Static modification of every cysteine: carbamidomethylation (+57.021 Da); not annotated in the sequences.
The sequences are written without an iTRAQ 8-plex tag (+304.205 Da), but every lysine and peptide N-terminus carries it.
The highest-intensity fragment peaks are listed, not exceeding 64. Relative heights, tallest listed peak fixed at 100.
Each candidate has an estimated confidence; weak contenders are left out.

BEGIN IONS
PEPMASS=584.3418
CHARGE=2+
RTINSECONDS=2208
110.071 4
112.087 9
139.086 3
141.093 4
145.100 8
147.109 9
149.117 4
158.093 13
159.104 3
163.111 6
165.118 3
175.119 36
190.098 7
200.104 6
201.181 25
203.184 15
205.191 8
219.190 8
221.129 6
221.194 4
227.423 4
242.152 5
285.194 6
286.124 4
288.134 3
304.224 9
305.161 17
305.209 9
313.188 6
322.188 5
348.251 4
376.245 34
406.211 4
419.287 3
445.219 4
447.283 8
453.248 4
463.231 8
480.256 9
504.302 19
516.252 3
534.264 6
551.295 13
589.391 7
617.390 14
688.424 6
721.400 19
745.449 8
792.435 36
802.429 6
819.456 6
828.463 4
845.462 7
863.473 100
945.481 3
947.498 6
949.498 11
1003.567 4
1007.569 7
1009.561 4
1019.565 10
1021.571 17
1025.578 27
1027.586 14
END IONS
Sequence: AAGLAGTFR
Reliability: 99%
Cleavages seen: 8 of 8
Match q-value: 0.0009
Fragment assignments: imm R-NH3 (112.087), y1-NH3 (158.093), y1 (175.119), internal AGL (242.152), y2-NH3 (305.161), internal AGLA (313.188), y2 (322.188), a1 (348.251), b1 (376.245), y3-NH3 (406.211), a2 (419.287), b2 (447.283), y4-NH3 (463.231), y4 (480.256), b3 (504.302), y5-NH3 (534.264), y5 (551.295), b4 (617.390), b5 (688.424), y7 (721.400), b6 (745.449), y8 (792.435)

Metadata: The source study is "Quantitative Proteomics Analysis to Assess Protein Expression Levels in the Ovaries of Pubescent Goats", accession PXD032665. Organism of origin: Capra hircus. The sample: strain: Anhui white goat; material: ovary; itraq mix: prepubertal and pubertal ovaries. Digested with trypsin. Mass spectrometer: Q Exactive HF.